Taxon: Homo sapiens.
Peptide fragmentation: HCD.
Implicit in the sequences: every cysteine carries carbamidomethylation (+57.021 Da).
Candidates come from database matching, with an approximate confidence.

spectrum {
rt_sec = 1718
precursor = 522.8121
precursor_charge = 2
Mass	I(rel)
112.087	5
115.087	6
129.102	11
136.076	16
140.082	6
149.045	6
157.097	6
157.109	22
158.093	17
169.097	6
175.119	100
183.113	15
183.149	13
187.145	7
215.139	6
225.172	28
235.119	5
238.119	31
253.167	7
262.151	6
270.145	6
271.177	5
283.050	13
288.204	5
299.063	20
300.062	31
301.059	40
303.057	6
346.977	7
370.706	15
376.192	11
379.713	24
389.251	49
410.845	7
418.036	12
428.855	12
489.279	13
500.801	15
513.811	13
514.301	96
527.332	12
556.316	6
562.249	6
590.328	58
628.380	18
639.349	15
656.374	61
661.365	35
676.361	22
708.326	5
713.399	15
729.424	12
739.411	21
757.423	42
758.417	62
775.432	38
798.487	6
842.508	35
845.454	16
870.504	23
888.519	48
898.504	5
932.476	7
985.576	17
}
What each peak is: immonium R-NH3 = 112.09, y1-H2O = 157.11, y1-NH3 = 158.09, y1 = 175.12, internal-TL-CO = 187.15, internal-TL = 215.14, b2-NH3 = 253.17, y2-NH3 = 271.18, y2 = 288.20, b7-NH3 2+ = 370.71, y3 = 389.25, precursor-H2O 2+ = 513.81, precursor-NH3 2+ = 514.30, b5 = 527.33, a6 = 628.38, b6-NH3 = 639.35, b6 = 656.37, y6 = 676.36, a7 = 729.42, b7-H2O = 739.41, b7 = 757.42, y7 = 775.43, a8 = 842.51, b8 = 870.50, y8 = 888.52
Call: RLVSAETLR
Estimated confidence: 99%
Modifications: none; Calculated monoisotopic mass: 1043.6087 Da; Precursor mass error: +0.9 ppm; Protein match: DNA polymerase subunit gamma-2 (POLG2, Q9UHN1); Measured neutral mass: 1043.610 Da; Order not shown by the fragments: S4-A5